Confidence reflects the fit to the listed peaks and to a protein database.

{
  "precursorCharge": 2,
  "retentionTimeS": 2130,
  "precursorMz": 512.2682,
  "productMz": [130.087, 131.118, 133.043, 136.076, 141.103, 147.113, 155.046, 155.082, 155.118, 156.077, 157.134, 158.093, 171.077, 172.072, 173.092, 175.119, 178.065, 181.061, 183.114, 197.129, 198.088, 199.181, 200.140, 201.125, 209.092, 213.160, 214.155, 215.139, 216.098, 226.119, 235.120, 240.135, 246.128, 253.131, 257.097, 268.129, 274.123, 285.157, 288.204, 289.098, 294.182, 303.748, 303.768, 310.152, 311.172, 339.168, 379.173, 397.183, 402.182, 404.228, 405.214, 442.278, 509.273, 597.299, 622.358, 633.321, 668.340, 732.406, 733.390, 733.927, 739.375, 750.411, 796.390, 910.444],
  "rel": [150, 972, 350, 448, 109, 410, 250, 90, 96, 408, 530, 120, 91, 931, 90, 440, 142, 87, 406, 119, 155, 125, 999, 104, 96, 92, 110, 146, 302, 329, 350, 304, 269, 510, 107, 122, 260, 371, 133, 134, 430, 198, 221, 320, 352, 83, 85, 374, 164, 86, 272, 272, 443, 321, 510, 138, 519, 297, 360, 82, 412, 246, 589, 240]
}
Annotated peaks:
mz,ion
147.113,y1 +K
294.182,y2 +F
509.273,y4 +SQ
622.358,y5 +L
750.411,y6 +Q
910.444,y7 +C[Carbamidomethyl]
274.123,b2 +LC[Carbamidomethyl]
402.182,b3 +Q
130.087,y1-NH3
404.228,y3-H2O
405.214,y3-NH3
732.406,y6-H2O
733.390,y6-NH3
246.128,a2
133.043,C(cam) immonium
Rank 1: LC[Carbamidomethyl]QLSQFK, probability 0.99
Calculated monoisotopic mass: 1022.5219 Da | Precursor mass error: -0.1 ppm | Cleavages seen: 6 of 7 | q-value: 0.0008 | Measured neutral mass: 1022.522 Da

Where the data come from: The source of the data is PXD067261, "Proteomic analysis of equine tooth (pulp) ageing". The sample was taken from Equus caballus. Sample details: material: dental pulp of cheek tooth; extract: guanidine hydrochloride extract. Enzyme used for proteolysis: trypsin. MS/MS acquired on Q Exactive HF.